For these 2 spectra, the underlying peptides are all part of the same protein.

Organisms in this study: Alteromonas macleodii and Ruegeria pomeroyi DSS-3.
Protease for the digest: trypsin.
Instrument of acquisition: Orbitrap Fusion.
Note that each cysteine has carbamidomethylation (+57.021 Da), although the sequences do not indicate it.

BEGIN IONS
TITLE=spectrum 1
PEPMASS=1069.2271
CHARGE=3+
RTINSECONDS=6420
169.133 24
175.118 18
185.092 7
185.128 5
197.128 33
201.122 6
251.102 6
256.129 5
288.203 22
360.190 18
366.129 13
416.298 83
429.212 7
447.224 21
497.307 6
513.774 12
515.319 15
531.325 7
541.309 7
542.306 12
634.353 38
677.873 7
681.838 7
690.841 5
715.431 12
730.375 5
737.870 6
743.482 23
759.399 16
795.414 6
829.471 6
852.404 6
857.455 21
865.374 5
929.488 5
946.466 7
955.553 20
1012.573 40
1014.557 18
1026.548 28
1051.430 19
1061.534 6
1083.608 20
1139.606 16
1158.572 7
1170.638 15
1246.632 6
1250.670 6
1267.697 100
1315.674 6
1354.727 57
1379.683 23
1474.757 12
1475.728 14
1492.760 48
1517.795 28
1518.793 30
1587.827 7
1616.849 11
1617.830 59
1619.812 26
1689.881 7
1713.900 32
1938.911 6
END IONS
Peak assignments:
int PV-CO	169.13
int SP	185.09
int PV	197.13
int LS	201.12
int SY	251.10
int PSA	256.13
int PVY	360.19
int SYD	366.13
y3	416.30
int PVYS	447.22
b5-H2O	497.31
b5	515.32
y4	531.33
y10^2	542.31
y12^2	634.35
y13^2	677.87
b13-NH3^2	681.84
b7	715.43
b14-H2O^2	737.87
y6	743.48
y14^2	759.40
b15^2	795.41
b8	829.47
y16^2	857.46
y8	955.55
y9	1012.57
b10	1014.56
y10	1083.61
y11	1170.64
b12-H2O	1246.63
y12-NH3	1250.67
y12	1267.70
y13	1354.73
b13	1379.68
b14-H2O	1474.76
b14-NH3	1475.73
b14	1492.76
y14	1517.80
y14 M+1	1518.79
y15	1616.85
y16	1713.90
Leading candidate: KTATLSLNGQSYDLPVYSPSAGPDVIDIRK
Estimated confidence: near certain

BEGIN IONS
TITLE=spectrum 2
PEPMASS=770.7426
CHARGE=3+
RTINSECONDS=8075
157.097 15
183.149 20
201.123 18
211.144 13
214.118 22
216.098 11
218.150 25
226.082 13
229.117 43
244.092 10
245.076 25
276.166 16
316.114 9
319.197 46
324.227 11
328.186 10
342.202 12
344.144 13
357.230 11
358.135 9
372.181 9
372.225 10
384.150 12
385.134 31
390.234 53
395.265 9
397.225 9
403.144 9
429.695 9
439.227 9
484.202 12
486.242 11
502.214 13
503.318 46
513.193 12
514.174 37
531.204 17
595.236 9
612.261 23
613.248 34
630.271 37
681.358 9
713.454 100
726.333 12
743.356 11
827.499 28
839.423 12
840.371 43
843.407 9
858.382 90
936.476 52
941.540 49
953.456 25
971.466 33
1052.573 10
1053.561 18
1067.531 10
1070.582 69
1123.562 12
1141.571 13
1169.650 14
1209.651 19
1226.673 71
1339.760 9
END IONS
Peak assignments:
int GV	157.10
int PI-CO	183.15
y2-NH3	201.12
int PI	211.14
b2	216.10
y2	218.15
int EN-H2O	226.08
int EV	229.12
int EN	244.09
int DE	245.08
int ADE	316.11
y3	319.20
int PIL	324.23
int VLD	328.19
int EVL	342.20
int DEV	344.14
y7^2	357.23
int ENN	358.14
y4-H2O	372.23
b4-H2O	384.15
b4-NH3	385.13
y4	390.23
int PILA	395.27
int SADE	403.14
int NNPI	439.23
y5	503.32
b5-H2O	513.19
b5-NH3	514.17
b5	531.20
b6-H2O	612.26
b6-NH3	613.25
b6	630.27
y7	713.45
b7-NH3	726.33
b7	743.36
y8	827.50
b8-H2O	840.37
b8	858.38
y9	941.54
b9-H2O	953.46
b9	971.47
y10-H2O	1052.57
y10-NH3	1053.56
b10-NH3	1067.53
y10	1070.58
b11-H2O	1123.56
b11	1141.57
y11	1169.65
y12-NH3	1209.65
y12	1226.67
y13	1339.76
Leading candidate: QSADEVLDLLGVENNPILATAK
Estimated confidence: near certain

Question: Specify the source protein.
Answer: Citrate synthase (gltA, Q5LRH1, Ruegeria pomeroyi).

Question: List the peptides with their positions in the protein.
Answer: KTATLSLNGQSYDLPVYSPSAGPDVIDIRK (6-35), QSADEVLDLLGVENNPILATAK (323-344).

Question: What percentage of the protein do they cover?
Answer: Residue count: 52 covered of 431 total (12%).